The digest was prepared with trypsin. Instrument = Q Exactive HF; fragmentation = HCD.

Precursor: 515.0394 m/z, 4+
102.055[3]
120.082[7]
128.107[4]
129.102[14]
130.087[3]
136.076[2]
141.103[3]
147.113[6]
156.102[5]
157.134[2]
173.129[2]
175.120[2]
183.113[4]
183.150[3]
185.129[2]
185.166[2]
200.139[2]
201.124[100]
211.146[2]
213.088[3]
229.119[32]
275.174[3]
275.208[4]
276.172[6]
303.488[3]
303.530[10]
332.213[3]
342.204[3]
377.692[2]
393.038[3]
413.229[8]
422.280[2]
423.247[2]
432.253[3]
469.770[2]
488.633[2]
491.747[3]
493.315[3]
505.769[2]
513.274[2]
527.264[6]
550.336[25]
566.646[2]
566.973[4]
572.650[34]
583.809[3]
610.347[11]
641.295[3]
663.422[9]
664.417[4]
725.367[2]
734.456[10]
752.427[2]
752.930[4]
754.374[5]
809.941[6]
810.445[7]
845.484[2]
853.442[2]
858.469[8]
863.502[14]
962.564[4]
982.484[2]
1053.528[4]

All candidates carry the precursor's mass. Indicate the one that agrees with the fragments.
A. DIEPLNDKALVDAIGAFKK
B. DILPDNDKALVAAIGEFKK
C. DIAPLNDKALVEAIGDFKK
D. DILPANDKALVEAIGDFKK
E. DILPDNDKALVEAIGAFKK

Choice E (DILPDNDKALVEAIGAFKK). The counts of b and y ions that match are 10 for A, 15 for B, 5 for C, 9 for D and 20 for E.

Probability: 99%
Marked peaks: 102.055 E immonium, 120.082 F immonium, 129.102 y1-H2O, 130.087 y1-NH3, 147.113 y1, 157.134 int(AL-CO), 183.150 int(LP-CO), 185.129 int(AL), 200.139 int(KA), 201.124 a2, 211.146 int(LP), 213.088 int(PD), 229.119 b2, 275.208 y2, 276.172 int(FK), 332.213 y6^2+, 342.204 b3, 422.280 y3, 423.247 y8-H2O^2+, 432.253 y8^2+, 491.747 b9^2+, 493.315 y4, 550.336 y5, 572.650 y16^3+, 610.347 y17^3+, 663.422 y6, 734.456 y7, 752.427 y14^2+, 752.930 y14^2+ isotope, 809.941 y15^2+, 810.445 y15^2+ isotope, 845.484 y8-H2O, 858.469 y16^2+, 863.502 y8, 962.564 y9, 982.484 b9